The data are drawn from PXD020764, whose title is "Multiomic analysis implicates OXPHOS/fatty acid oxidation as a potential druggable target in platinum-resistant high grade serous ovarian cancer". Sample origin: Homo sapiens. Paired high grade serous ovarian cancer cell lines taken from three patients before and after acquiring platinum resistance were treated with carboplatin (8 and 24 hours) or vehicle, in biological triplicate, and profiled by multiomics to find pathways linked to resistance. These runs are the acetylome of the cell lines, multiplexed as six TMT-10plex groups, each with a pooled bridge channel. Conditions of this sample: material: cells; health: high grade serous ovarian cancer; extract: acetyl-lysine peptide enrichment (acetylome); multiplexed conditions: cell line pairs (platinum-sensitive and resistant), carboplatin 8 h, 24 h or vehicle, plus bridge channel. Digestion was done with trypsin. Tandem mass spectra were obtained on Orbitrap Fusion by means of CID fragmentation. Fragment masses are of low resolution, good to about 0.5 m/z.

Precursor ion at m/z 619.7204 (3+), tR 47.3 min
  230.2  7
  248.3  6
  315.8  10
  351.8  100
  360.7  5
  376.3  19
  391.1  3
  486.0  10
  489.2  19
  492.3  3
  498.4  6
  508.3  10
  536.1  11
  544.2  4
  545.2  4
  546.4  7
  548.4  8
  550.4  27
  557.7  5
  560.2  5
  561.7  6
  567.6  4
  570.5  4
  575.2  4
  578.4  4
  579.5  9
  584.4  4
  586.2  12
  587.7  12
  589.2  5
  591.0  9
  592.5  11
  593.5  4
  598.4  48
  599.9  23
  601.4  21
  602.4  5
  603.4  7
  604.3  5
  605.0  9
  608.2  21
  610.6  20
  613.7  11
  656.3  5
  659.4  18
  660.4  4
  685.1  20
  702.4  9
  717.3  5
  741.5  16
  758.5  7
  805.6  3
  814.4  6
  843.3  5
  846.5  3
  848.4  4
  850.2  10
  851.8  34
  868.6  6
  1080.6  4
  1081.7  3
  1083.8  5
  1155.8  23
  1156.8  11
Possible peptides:
  [+229.1629]-K[+229.1629]DPGNEVK[+42.0106]LK[+229.1629]	confident, 99%
Mass error: +2.9 ppm
Source protein: Enoyl-CoA delta isomerase 2 (ECI2, O75521)
Protein positions: 55-64
Precursor neutral mass: 1856.139 Da
What each peak is: 351.8 b2^2+, 376.3 y1, 486.0 b5^2+, 489.2 y2, 550.4 b6^2+, 578.4 y8^2+, 591.0 b7-H2O^2+, 599.9 b7^2+, 613.7 precursor-H2O^3+, 659.4 y3, 660.4 y3 isotope, 685.1 b8^2+, 702.4 b2, 741.5 b9^2+ or y4-NH3, 758.5 y4, 1155.8 y8, 1156.8 y8 isotope